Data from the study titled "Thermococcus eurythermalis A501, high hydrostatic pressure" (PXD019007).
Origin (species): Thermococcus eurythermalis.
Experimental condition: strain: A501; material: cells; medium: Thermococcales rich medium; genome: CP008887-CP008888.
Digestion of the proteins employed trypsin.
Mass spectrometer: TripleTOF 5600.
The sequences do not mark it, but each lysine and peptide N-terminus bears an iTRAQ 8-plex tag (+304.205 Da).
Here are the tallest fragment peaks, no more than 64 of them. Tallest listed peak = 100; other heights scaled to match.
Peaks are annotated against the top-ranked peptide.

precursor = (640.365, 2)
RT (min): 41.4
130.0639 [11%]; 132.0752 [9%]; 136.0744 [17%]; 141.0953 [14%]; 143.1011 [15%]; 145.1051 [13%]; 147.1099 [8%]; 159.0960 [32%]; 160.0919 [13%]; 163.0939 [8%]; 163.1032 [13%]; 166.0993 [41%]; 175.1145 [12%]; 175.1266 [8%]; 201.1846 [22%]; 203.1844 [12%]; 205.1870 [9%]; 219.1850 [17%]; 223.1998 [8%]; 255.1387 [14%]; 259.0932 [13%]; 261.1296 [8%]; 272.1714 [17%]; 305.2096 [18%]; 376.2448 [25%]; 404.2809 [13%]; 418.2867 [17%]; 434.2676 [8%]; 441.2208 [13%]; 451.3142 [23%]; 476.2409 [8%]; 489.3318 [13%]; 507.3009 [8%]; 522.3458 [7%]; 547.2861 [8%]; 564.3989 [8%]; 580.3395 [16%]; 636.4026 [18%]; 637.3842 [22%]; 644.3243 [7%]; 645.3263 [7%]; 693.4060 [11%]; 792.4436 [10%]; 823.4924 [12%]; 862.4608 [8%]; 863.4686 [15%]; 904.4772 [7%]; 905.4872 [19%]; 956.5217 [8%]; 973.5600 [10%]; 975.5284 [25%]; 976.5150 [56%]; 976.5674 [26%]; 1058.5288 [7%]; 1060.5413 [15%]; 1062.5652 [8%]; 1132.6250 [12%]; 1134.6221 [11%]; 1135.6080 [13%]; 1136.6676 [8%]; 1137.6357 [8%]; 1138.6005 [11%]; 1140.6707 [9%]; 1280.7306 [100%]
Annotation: y2 (272.1714), whole tag (305.2096), b1 (376.2448), y3-NH3 (441.2208), b2 (489.3318), b3 (636.4026), y4 (644.3243), y6 (904.4772)
Interpretation: AIFWWPR, 90%
Mods: only the fixed ones
Molecular formula: C58[13C]7H90N15[15N]O11
Monoisotopic mass: 1278.7180 Da
Share of listed intensity explained: 12%
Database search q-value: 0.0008
Organism: Thermococcus eurythermalis
Order taken from the database: P6-R7